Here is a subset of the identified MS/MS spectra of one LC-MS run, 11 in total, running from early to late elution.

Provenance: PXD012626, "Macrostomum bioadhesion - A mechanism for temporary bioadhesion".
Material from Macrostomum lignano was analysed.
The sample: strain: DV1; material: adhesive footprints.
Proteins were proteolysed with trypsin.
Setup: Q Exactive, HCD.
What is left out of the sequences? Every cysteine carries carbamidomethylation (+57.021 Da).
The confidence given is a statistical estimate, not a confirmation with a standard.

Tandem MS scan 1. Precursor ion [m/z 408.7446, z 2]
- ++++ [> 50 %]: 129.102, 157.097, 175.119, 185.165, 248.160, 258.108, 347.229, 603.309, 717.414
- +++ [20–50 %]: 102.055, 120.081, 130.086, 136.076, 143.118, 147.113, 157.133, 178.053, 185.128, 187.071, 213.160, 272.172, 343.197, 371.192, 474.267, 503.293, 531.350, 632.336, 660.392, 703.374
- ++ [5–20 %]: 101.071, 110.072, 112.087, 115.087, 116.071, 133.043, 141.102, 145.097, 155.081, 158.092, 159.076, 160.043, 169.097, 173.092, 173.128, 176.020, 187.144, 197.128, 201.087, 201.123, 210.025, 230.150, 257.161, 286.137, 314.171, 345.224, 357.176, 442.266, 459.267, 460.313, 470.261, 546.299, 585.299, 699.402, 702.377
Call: VGEAIVTK (prob. 99%)
Formula: C36H65N9O12; Measured neutral mass: 815.475 Da; Order taken from the database: none
Fragment matches: 102.055 [Imm-E], 129.102 [a2], 130.086 [y1-NH3], 147.113 [y1], 157.097 [b2], 230.150 [y2-H2O], 248.160 [y2], 258.108 [internal GEA], 286.137 [b3], 314.171 [internal EAI], 347.229 [y3], 357.176 [b4], 371.192 [internal GEAI], 442.266 [a5], 460.313 [y4], 470.261 [b5], 531.350 [y5], 660.392 [y6], 699.402 [y7-H2O], 717.414 [y7]

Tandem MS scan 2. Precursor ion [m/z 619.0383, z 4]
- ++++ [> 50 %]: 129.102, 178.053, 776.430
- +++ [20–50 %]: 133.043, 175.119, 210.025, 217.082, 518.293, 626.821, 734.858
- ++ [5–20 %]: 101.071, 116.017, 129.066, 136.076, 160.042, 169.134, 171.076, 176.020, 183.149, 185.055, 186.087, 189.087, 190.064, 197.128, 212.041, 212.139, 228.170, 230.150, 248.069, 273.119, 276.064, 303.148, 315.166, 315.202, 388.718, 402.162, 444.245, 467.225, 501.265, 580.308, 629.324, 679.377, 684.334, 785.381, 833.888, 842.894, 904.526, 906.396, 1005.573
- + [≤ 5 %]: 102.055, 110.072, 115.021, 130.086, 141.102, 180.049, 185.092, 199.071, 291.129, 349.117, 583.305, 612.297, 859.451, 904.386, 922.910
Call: KVSEGQCDTTDSCTKPVIYER (prob. 99%)
Formula: C101H165N29O39S2; Protein match: GON domain-containing protein (A0A1I8G1P9); Measured neutral mass: 2472.124 Da; Order taken from the database: K1-V2, Y19-E20
Fragment matches: 101.071 [Imm-Q], 102.055 [Imm-E], 133.043 [Imm-C(cam)], 136.076 [Imm-Y], 175.119 [y1], 228.170 [b2], 315.166 [b6++], 315.202 [b3], 349.117 [internal SCT], 388.718 [y6++], 402.162 [internal SEGQ], 444.245 [b4], 467.225 [y3], 501.265 [b5], 580.308 [y4], 583.305 [y9++], 612.297 [b6-NH3], 626.821 [y10++], 629.324 [b6], 679.377 [y5], 684.334 [y11++], 734.858 [y12++], 776.430 [y6], 785.381 [y13++], 833.888 [y14-H2O++], 842.894 [y14++], 904.386 [b8], 904.526 [y7], 922.910 [y15++], 1005.573 [y8]

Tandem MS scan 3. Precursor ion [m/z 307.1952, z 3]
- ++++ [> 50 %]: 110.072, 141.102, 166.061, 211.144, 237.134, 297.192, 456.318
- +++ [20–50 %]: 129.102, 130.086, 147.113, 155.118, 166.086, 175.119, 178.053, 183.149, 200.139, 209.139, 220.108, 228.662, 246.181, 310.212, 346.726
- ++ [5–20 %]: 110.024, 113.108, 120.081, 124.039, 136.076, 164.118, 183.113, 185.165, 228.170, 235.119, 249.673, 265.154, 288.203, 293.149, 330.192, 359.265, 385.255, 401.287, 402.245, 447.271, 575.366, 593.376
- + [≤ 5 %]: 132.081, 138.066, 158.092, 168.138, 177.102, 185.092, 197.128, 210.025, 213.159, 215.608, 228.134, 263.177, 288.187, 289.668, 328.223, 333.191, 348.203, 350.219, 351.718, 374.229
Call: NIVHPLVK (prob. 99%)
Formula: C43H74N12O10; Measured neutral mass: 918.564 Da; Order taken from the database: N1-I2
Fragment matches: 110.072 [Imm-H], 129.102 [y1-H2O], 130.086 [y1-NH3], 147.113 [y1], 200.139 [a2], 228.134 [b2], 228.170 [y2-H2O], 228.662 [y4++], 246.181 [y2], 297.192 [y5++], 310.212 [internal PLV], 346.726 [y6++], 348.203 [internal HPL], 350.219 [internal IVH], 359.265 [y3], 447.271 [internal IVHP], 456.318 [y4], 593.376 [y5]

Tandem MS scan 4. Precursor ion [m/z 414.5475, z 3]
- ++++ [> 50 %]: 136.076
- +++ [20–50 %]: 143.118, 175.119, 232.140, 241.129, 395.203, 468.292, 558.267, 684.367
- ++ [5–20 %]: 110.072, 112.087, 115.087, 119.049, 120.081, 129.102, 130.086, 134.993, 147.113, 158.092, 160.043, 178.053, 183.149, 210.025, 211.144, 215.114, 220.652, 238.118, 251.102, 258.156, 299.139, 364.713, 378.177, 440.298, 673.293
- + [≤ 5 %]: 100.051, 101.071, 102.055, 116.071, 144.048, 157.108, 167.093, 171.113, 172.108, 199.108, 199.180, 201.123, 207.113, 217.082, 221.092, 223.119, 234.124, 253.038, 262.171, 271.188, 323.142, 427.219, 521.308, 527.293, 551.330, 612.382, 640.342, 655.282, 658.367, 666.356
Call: TRPLTDYYGR (prob. 99%)
Formula: C55H84N16O17; Measured neutral mass: 1240.621 Da; Order taken from the database: T1-R2, P3-L4
Fragment matches: 112.087 [Imm-R-NH3], 136.076 [Imm-Y], 157.108 [y1-H2O], 158.092 [y1-NH3], 175.119 [y1], 183.149 [internal PL-CO], 211.144 [internal PL], 215.114 [y2-NH3], 217.082 [internal TD], 221.092 [internal YG], 232.140 [y2], 241.129 [b2-NH3], 258.156 [b2], 378.177 [y3-NH3], 395.203 [y3], 427.219 [internal PLTD], 440.298 [a4], 468.292 [b4], 551.330 [b5-H2O], 558.267 [y4], 655.282 [y5-H2O], 666.356 [b6-H2O], 673.293 [y5], 684.367 [b6]

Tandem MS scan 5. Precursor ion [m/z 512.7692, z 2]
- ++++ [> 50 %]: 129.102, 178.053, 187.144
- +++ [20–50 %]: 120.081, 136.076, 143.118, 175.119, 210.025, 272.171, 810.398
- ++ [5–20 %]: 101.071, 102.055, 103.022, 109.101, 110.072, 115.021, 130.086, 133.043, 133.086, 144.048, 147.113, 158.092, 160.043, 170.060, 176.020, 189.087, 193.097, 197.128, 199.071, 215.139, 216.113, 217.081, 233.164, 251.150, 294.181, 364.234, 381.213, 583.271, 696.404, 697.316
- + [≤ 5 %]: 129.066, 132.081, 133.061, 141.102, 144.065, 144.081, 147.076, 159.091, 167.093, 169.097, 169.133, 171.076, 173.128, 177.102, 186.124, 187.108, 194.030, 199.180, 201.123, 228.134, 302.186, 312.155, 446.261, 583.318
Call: TIINSDSFK (prob. 99%)
Formula: C45H73N11O16; Protein match: Cubilin (BOX15_Mlig033701g1, A0A267F135); Measured neutral mass: 1023.524 Da; Order taken from the database: T1-I2, S5-D6
Fragment matches: 120.081 [Imm-F], 129.102 [y1-H2O], 130.086 [y1-NH3], 147.113 [y1], 187.144 [a2], 197.128 [b2-H2O], 215.139 [b2], 294.181 [y2], 381.213 [y3], 583.271 [y5], 697.316 [y6], 810.398 [y7]

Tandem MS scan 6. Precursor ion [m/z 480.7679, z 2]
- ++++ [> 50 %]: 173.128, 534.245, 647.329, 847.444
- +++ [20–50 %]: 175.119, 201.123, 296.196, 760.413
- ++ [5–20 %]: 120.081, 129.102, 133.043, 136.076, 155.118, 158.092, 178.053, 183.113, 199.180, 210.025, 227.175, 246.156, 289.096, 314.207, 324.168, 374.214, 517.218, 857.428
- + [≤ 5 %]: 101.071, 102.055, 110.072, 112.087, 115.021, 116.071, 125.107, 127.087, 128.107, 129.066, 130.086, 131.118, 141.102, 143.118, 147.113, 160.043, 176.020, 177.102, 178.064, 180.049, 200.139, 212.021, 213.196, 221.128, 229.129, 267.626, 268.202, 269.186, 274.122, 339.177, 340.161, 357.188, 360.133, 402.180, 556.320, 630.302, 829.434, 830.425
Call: LSILCQAR (prob. 99%)
Formula: C40H73N13O12S; Measured neutral mass: 959.521 Da; Order taken from the database: none
Fragment matches: 101.071 [Imm-Q], 112.087 [Imm-R-NH3], 133.043 [Imm-C(cam)], 158.092 [y1-NH3], 173.128 [a2], 175.119 [y1], 183.113 [b2-H2O], 199.180 [internal IL-CO], 201.123 [b2], 227.175 [internal IL], 229.129 [y2-NH3], 246.156 [y2], 267.626 [y4++], 274.122 [internal LC], 289.096 [internal CQ], 296.196 [b3-H2O], 314.207 [b3], 324.168 [y5++], 357.188 [y3-NH3], 360.133 [internal CQA], 374.214 [y3], 402.180 [internal LCQ], 517.218 [y4-NH3], 534.245 [y4], 630.302 [y5-NH3], 647.329 [y5], 760.413 [y6], 829.434 [y7-H2O], 830.425 [y7-NH3], 847.444 [y7]

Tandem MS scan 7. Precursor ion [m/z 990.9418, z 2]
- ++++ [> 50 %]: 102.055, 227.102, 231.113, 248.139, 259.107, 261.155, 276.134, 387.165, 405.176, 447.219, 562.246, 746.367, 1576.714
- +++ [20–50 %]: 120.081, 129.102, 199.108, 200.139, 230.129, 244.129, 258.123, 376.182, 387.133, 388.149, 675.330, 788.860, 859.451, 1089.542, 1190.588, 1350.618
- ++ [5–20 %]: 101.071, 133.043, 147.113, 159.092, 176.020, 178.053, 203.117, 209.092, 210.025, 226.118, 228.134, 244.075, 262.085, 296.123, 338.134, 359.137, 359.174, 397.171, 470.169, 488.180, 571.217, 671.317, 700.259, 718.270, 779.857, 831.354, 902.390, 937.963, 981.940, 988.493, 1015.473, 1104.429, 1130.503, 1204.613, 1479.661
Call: QFEPECTTELALDADNK (prob. 99%)
Formula: C83H129N21O33S; Measured neutral mass: 1979.869 Da; Order taken from the database: Q1-F2
Fragment matches: 101.071 [a1], 102.055 [Imm-E], 120.081 [Imm-F], 129.102 [y1-H2O], 133.043 [Imm-C(cam)], 147.113 [y1], 199.108 [internal EP-CO], 209.092 [internal EP-H2O], 227.102 [internal EP], 244.075 [internal CT-H2O], 244.129 [y2-NH3], 248.139 [a2], 258.123 [b2-H2O], 259.107 [b2-NH3], 261.155 [y2], 262.085 [internal CT], 276.134 [b2], 376.182 [y3], 387.133 [internal PEC], 387.165 [b3-H2O], 388.149 [b3-NH3], 405.176 [b3], 447.219 [y4], 488.180 [internal PECT], 562.246 [y5], 675.330 [y6], 718.270 [internal PECTTE], 746.367 [y7], 779.857 [y14-H2O++], 788.860 [y14++], 859.451 [y8], 981.940 [parent-H2O++], 988.493 [y9], 1089.542 [y10], 1104.429 [b9-H2O], 1190.588 [y11], 1350.618 [y12], 1479.661 [y13], 1576.714 [y14]

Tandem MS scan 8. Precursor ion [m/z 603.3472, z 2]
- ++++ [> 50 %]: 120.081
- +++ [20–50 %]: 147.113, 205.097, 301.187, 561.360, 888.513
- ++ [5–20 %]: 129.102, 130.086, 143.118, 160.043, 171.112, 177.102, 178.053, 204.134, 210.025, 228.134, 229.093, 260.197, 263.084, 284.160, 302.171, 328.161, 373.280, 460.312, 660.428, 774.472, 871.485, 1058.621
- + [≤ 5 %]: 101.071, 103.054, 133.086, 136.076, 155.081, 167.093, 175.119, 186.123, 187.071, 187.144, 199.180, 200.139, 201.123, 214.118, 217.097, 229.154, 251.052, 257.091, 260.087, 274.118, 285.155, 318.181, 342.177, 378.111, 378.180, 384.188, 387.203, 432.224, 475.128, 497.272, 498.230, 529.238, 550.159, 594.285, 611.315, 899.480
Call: FGINNVTSLIK (prob. 99%)
Formula: C55H92N14O16; Measured neutral mass: 1204.680 Da; Order taken from the database: none
Fragment matches: 120.081 [Imm-F], 129.102 [y1-H2O], 130.086 [y1-NH3], 143.118 [internal GI-CO], 147.113 [y1], 171.112 [internal GI], 177.102 [a2], 186.123 [internal NV-CO], 200.139 [internal IN-CO], 201.123 [internal VT], 205.097 [b2], 214.118 [internal NV], 228.134 [internal IN], 229.093 [internal NN], 260.197 [y2], 284.160 [internal TSL-H2O], 285.155 [internal GIN], 302.171 [internal TSL], 318.181 [b3], 328.161 [internal NNV], 342.177 [internal INN], 373.280 [y3], 432.224 [b4], 460.312 [y4], 529.238 [b5-NH3], 561.360 [y5], 660.428 [y6], 774.472 [y7], 871.485 [y8-NH3], 888.513 [y8], 1058.621 [y10]

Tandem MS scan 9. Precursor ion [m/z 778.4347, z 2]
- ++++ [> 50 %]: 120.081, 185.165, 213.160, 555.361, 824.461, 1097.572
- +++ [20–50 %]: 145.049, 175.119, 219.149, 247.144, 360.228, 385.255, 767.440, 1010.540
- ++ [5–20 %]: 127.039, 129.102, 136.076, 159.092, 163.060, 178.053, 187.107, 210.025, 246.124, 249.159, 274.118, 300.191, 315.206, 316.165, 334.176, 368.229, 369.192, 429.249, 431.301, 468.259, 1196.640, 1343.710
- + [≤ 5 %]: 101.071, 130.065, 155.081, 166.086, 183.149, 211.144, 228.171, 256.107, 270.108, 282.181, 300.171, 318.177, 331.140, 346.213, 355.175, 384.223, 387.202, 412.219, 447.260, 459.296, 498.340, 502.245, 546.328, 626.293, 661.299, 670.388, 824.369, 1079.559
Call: LVFVSWGPDGIPIR (prob. 99%)
Formula: C75H114N18O18; Measured neutral mass: 1554.855 Da; Order taken from the database: L1-V2, P12-I13
Fragment matches: 120.081 [Imm-F], 155.081 [internal GP], 159.092 [Imm-W], 175.119 [y1], 183.149 [internal IP-CO], 185.165 [a2], 187.107 [internal VS], 211.144 [internal IP], 213.160 [b2], 219.149 [internal VF-CO], 246.124 [internal SW-CO], 247.144 [internal VF], 256.107 [internal SW-H2O], 270.108 [internal GPD], 274.118 [internal SW], 316.165 [internal FVS-H2O], 331.140 [internal SWG], 334.176 [internal FVS], 346.213 [internal VFV], 360.228 [b3], 368.229 [y3-NH3], 384.223 [y7++], 385.255 [y3], 431.301 [a4], 459.296 [b4], 498.340 [y4], 546.328 [b5], 555.361 [y5], 670.388 [y6], 767.440 [y7], 824.461 [y8], 1010.540 [y9], 1079.559 [y10-H2O], 1097.572 [y10], 1196.640 [y11], 1343.710 [y12]

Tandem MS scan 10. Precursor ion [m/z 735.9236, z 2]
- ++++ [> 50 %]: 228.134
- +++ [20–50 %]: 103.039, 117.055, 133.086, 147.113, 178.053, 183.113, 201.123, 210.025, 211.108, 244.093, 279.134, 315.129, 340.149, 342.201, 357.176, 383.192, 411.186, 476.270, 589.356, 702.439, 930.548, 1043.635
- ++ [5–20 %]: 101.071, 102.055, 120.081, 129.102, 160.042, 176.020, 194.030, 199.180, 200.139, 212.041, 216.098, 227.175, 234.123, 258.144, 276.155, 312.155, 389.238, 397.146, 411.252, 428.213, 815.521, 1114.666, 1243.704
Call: LNEALDLILSLEK (prob. 99%)
Formula: C66H115N15O22; Measured neutral mass: 1469.833 Da; Order taken from the database: L1-N2
Fragment matches: 102.055 [Imm-E], 129.102 [y1-H2O], 147.113 [y1], 183.113 [internal LS-H2O], 199.180 [internal LI-CO], 200.139 [a2], 201.123 [internal LS], 211.108 [b2-NH3], 216.098 [internal NE-CO], 227.175 [internal LI], 228.134 [b2], 244.093 [internal NE], 258.144 [y2-H2O], 276.155 [y2], 315.129 [internal NEA], 340.149 [b3-NH3], 342.201 [internal LDL], 357.176 [b3], 389.238 [y3], 411.186 [b4-NH3], 428.213 [b4], 476.270 [y4], 589.356 [y5], 702.439 [y6], 815.521 [y7], 930.548 [y8], 1043.635 [y9], 1114.666 [y10], 1243.704 [y11]

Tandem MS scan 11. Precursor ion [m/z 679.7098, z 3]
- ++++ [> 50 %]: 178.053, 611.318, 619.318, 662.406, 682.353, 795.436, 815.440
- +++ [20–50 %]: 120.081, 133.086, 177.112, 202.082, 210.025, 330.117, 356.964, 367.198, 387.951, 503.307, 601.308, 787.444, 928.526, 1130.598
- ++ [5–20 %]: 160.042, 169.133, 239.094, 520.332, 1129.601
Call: RLDFSPVLSNLLAPFGYK (prob. 90%)
Formula: C97H149N23O25; Measured neutral mass: 2036.108 Da; Order taken from the database: R1-S5, P6-V7, S9-N10, P14-F15, G16-K18
Fragment matches: 120.081 [Imm-F], 202.082 [internal SN], 367.198 [y3], 601.308 [b5-H2O], 611.318 [y5], 619.318 [b5], 682.353 [y6], 787.444 [a7], 795.436 [y7], 815.440 [b7], 928.526 [b8], 1129.601 [b10], 1130.598 [b10 isotope]